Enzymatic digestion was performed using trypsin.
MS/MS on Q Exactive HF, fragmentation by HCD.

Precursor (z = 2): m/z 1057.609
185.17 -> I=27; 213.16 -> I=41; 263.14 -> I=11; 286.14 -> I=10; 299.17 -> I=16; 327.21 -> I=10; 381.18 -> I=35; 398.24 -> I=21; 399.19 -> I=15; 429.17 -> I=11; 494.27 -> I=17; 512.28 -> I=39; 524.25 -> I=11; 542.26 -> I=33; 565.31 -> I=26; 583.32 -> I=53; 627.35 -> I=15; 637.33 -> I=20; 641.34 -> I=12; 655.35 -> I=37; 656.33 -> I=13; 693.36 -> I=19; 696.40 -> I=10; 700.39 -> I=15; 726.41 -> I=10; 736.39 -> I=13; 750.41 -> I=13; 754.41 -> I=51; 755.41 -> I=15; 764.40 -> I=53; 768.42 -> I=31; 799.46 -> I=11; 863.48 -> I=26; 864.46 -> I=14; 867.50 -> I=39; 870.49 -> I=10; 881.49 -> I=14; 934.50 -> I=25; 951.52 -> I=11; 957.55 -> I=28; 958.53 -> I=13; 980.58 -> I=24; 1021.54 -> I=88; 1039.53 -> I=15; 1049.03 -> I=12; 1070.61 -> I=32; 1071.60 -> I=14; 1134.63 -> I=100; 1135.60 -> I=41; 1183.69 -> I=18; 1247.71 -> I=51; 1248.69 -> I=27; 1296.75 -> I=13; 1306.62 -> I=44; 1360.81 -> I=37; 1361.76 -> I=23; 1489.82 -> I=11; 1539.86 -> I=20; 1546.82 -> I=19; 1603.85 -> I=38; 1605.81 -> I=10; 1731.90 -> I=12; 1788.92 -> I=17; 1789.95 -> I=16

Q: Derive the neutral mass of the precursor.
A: 2113.203 Da [(m/z − 1.00728) × 2].

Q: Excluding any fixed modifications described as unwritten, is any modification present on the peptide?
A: Yes, it carries oxidation on M20.

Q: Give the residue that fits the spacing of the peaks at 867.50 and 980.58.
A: Observed difference: 113.08. Matching residue: leucine or isoleucine (L/I). Residue mass: 113.08.

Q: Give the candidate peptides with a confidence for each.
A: LVIGGAGGELIISAVAQAIM(+15.99)SK
Reliability: 0.99

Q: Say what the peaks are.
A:
a(2): 185.17
b(2): 213.16
internal VAQ: 299.17
y(3): 381.18
y(4): 494.27
y(5): 565.31
y(6): 693.36
a(9): 726.41
b(9)-H2O: 736.39
b(9): 754.41
y(7): 764.40
y(8): 863.48
b(10): 867.50
y(9): 934.50
y(20)++: 951.52
b(11): 980.58
y(10): 1021.54
y(11): 1134.63
y(12): 1247.71
y(13): 1360.81
y(14): 1489.82
y(16): 1603.85
y(18): 1731.90
y(19): 1788.92

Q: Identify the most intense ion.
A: m/z 1134.63 is y(11): the last 11 residues (ISAVAQAIMSK), charge 1+.